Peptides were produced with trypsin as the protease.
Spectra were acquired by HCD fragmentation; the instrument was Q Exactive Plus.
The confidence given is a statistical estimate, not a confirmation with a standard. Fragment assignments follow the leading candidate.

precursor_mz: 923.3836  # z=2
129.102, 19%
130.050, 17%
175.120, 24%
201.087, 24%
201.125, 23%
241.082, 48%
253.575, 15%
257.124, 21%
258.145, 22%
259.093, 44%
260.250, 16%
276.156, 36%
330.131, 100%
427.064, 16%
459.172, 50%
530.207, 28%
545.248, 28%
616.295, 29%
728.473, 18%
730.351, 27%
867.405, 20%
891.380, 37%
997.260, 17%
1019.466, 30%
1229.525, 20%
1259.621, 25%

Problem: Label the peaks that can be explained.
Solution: y2 (276.156), y6 (616.295), y8 (867.405), y12 (1229.525), b1 (130.050), b2 (259.093), b3 (330.131), b4 (459.172), b5 (530.207), y1-H2O (129.102), y2-H2O (258.145), b2-H2O (241.082), precursor-CH4SO^2+ (891.380), int(EA) (201.087)

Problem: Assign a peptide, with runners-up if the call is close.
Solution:
- (ac)-SEAEASSGM(ox)AHNAGPDEK [99%]

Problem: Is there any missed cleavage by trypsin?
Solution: Missed sites: 0.

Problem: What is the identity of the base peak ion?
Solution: The ion b3 accounts for m/z 330.131: the first 3 residues (SEA), charge 1+.

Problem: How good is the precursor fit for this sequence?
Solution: Since the calculated m/z is 923.3814, the error works out to +2.4 ppm.